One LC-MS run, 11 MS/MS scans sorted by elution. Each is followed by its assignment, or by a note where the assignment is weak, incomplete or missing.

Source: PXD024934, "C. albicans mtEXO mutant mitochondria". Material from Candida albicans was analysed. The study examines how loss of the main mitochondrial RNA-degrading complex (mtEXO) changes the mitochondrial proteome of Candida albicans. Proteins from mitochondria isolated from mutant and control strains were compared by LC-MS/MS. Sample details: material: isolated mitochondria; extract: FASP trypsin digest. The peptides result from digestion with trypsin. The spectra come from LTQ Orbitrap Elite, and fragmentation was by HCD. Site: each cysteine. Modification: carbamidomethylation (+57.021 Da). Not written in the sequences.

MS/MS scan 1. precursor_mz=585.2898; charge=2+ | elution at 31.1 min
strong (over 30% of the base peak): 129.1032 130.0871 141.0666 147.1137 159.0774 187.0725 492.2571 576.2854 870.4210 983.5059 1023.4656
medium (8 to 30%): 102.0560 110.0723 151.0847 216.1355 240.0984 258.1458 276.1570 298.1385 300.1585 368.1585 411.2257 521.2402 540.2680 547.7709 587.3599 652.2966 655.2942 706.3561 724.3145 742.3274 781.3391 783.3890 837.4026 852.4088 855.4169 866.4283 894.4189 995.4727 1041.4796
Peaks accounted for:
147.11	y1 +K
276.16	y2 +E
655.29	y5 +D(na)EL
783.39	y6 +K
870.42	y7 +S
983.51	y8 +L
492.26	y8++
187.07	b2 +GE
300.16	b3 +L
258.15	b5++ +SK
652.30	b6 +D(na)
781.34	b7 +E
894.42	b8 +L
1023.47	b9 +E
129.10	y1-H2O
130.09	y1-NH3
852.41	y7-H2O
547.77	y9-H2O++
159.08	a2
866.43	a8
995.47	a9
576.29	prec-H2O++
216.14	SK internal
102.06	E immonium
Candidate: GELSKDELEK, carrying a sodium ion in place of a proton (+21.982 Da) at an undetermined site (prob. 90%)

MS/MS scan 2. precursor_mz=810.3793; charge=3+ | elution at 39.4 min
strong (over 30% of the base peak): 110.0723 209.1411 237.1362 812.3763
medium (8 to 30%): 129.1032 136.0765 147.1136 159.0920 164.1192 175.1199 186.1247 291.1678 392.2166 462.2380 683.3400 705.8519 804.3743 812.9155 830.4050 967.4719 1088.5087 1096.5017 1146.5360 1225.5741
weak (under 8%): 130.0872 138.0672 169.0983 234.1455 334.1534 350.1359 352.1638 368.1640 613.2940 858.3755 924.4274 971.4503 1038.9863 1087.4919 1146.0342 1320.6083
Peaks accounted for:
147.11	y1 +K
234.15	y2 +S
291.17	y3 +G
392.22	y4 +T
683.34	y6 +YQ
830.41	y7 +F
967.47	y8 +H
1096.50	y9 +E
1320.61	y11 +SH
924.43	y16++
1038.99	y18++ +TQ
1146.03	y20++ +VD
237.14	b2 +HV
352.16	b3 +D
858.38	b8
129.10	y1-H2O
130.09	y1-NH3
1087.49	y19-H2O++
334.15	b3-H2O
209.14	a2
804.37	prec-NH3+++
110.07	H immonium
136.08	Y immonium
1146.54	y20++ M+1
Candidate: HVDTQGGYLHSHEHFYQTGSK isolated at M+1 (prob. 99%)

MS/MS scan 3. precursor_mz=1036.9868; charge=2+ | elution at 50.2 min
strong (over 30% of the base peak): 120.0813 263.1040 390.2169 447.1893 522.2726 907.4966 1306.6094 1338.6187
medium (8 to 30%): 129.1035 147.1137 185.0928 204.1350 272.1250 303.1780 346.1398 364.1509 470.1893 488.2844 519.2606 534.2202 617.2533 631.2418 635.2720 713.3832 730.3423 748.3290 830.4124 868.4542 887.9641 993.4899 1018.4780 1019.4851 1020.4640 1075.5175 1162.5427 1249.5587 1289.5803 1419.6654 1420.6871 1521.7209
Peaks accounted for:
147.11	y1 +K
488.28	y4 +NNI
830.41	y7 +NNN
1018.48	y9 +ST
1075.52	y10 +G
1162.54	y11 +S
1249.56	y12 +S
1306.61	y13 +G
1419.67	y14 +I
263.10	b2 +FD
364.15	b3 +T
129.10	y1-H2O
1289.58	y13-NH3
346.14	b3-H2O
447.19	b4-H2O
534.22	b5-H2O
635.27	b6-H2O
120.08	F immonium
1019.49	y9 M+1
Candidate: FDTTSTIGSSGSTNNNNNIK isolated at M+1 (prob. 99%)

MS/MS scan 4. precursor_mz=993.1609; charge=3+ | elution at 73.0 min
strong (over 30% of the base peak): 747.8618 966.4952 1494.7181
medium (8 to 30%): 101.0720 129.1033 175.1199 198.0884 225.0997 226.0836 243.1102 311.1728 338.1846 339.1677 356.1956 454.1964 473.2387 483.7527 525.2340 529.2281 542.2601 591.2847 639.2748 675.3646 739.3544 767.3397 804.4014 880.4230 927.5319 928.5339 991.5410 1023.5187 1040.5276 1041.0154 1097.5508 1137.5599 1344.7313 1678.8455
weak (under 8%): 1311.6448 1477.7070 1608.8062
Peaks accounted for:
175.12	y1 +R
338.18	y2 +Y
675.36	y5 +SHI
966.50	y8 +PGH
483.75	y8++
1494.72	y13
747.86	y13++
804.40	y14++ +I
1678.85	y15 +A
1041.02	y19++
1097.55	y20++ +I
1311.64	y24++
243.11	b2 +QN
356.20	b3 +L
542.26	b5 +DA
739.35	y13-NH3++
225.10	b2-H2O
226.08	b2-NH3
339.17	b3-NH3
454.20	b4-NH3
525.23	b5-NH3
639.27	b6-NH3
767.34	b7-NH3
880.42	b8-NH3
101.07	a1
529.23	PSSQE internal
Candidate: QNLDANQISN(deam)TVAIPSSQEPGHSHIYR (prob. 75%); alternatively QNLDANQISNTVAIPSSQEPGHSHIYR isolated at M+1 (prob. 10%); alternatively something unlisted (prob. 15%)
Either deamidation, or the instrument picked a heavier isotope.

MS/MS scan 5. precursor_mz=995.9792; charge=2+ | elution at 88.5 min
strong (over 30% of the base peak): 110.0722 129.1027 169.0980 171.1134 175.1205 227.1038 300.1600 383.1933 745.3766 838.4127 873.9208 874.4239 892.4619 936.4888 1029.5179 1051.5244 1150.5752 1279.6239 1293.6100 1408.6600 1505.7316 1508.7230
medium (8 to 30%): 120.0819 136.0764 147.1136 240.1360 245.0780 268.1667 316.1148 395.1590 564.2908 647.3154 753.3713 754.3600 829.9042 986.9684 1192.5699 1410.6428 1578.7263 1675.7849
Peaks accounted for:
175.12	y1 +R
564.29	y4 +QNF
936.49	y8
1051.52	y9 +D
1150.58	y10 +V
1279.62	y11 +E
1408.66	y12 +E
1505.73	y13 +P
753.37	y13++
171.11	b2 +VA
300.16	b3 +E
1410.64	b14-NH3
986.97	prec-H2O++
316.11	EAN(deam) internal
120.08	F immonium
Candidate: VAEAN(deam)PEEVDTSAIQNFR (prob. 60%); alternatively VAEANPEEVDTSAIQNFR isolated at M+1 (prob. 25%)
Either deamidation, or the instrument picked a heavier isotope.

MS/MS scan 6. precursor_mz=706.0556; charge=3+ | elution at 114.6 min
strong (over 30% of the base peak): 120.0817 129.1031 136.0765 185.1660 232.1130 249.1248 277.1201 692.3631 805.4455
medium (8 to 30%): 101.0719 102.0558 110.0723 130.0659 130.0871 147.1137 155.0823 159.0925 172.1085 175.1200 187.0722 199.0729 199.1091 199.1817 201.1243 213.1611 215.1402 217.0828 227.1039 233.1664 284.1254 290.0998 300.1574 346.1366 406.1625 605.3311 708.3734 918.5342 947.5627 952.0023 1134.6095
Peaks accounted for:
147.11	y1 +K
947.56	y9
952.00	y17++
213.16	b2 +LV
129.10	y1-H2O
130.09	y1-NH3
185.17	a2
290.10	SSD internal
120.08	F immonium
136.08	Y immonium
Candidate: LVSSDIDYFKPVTIGVAYK isolated at M+1 (prob. 45%); alternatively something unlisted (prob. 55%)

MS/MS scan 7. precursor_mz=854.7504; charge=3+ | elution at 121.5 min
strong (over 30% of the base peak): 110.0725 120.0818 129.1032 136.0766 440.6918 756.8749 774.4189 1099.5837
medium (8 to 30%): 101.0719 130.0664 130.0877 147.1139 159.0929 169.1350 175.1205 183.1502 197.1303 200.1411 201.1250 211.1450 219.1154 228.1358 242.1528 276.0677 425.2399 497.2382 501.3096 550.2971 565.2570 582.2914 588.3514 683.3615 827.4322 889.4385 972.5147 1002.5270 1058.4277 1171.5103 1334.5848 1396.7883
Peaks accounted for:
175.12	y1 +R
588.35	y5
774.42	y7 +GE
889.44	y8 +D
1002.53	y9 +L
1099.58	y10 +P
550.30	y10++
276.07	b2 +CD
1058.43	b8
1171.51	b9 +L
1334.58	b10 +Y
183.15	PL-CO internal
200.14	VQ-CO internal
211.15	PL internal
228.14	VQ internal
242.15	LQ internal
101.07	Q immonium
110.07	H immonium
136.08	Y immonium
159.09	W immonium
Candidate: CDWSHMLQLYKPLDGESVVQR isolated at M+1 (prob. 99%)

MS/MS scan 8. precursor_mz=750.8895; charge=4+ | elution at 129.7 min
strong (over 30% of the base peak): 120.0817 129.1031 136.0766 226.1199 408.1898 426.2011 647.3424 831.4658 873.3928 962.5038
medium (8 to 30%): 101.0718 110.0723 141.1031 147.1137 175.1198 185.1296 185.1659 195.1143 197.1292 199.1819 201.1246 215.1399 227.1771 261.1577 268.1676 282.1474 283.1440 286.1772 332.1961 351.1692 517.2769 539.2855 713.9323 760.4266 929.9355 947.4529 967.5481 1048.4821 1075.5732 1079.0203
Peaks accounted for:
175.12	y1 +R
517.28	y4 +ENV
947.45	y8
873.39	y16++
929.94	y17++ +I
215.14	b2 +IT
286.18	b3 +A
197.13	b2-H2O
268.17	b3-H2O
101.07	Q immonium
110.07	H immonium
120.08	F immonium
Candidate: ITALLANFPSLISNSSGQHTSVEDENVR isolated at M+1 (prob. 85%); alternatively something unlisted (prob. 15%)

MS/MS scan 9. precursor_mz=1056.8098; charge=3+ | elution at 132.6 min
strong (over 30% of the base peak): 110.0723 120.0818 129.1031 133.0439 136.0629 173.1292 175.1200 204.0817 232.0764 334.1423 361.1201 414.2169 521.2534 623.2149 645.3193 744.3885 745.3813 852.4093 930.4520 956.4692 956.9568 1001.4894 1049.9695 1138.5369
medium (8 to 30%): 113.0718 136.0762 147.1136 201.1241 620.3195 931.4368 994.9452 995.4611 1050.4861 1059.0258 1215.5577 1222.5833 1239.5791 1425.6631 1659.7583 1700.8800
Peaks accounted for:
175.12	y1 +R
645.32	y5
744.39	y6 +V
930.45	y8 +AD
1001.49	y9 +A
1138.54	y10 +H
1239.58	y11 +T
1425.66	y12 +W
1659.76	y14 +SF
1215.56	y21++
232.08	b2 +CA
361.12	b3 +E
623.21	b5 +FD
1222.58	y11-NH3
133.04	a1
204.08	a2
110.07	H immonium
120.08	F immonium
Candidate: CAEFDLNFASVHDSFWTHAADVPQMNR isolated at M+3 (prob. 98%)

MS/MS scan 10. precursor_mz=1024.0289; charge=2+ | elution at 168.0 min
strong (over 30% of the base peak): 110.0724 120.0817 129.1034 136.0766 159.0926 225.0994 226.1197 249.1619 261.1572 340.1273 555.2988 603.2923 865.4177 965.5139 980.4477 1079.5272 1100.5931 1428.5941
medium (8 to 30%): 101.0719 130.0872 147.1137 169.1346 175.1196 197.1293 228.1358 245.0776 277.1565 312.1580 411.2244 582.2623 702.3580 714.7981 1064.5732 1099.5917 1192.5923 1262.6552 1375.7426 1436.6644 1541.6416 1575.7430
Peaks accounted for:
147.11	y1 +K
261.16	y2 +N
555.30	y4 +FF
965.51	y8
277.16	b2 +IY
129.10	y1-H2O
130.09	y1-NH3
249.16	a2
312.16	VPD internal
411.22	VVPD internal
120.08	F immonium
136.08	Y immonium
159.09	W immonium
Candidate: IYWADYAVVPDVVFFNK isolated at M+1 (prob. 85%); alternatively something unlisted (prob. 15%)

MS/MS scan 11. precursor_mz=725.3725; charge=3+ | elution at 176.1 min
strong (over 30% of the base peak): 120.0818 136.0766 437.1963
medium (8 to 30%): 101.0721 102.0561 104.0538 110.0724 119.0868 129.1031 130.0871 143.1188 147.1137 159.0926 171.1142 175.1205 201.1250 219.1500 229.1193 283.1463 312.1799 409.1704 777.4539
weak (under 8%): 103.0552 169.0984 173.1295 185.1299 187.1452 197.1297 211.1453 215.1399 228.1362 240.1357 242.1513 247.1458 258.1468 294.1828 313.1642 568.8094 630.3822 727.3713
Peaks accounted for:
147.11	y1 +K
630.38	y6
777.45	y7 +F
229.12	b2 +LD
129.10	y1-H2O
130.09	y1-NH3
258.15	y2-H2O
201.13	a2
143.12	AV-CO internal
171.11	AV internal
185.13	AL internal
219.15	VF-CO internal
247.15	VF internal
102.06	E immonium
104.05	M immonium
120.08	F immonium
136.08	Y immonium
Candidate: LDYVSMMTNELVFALAVEK isolated at M+1 (prob. 60%); alternatively something unlisted (prob. 40%)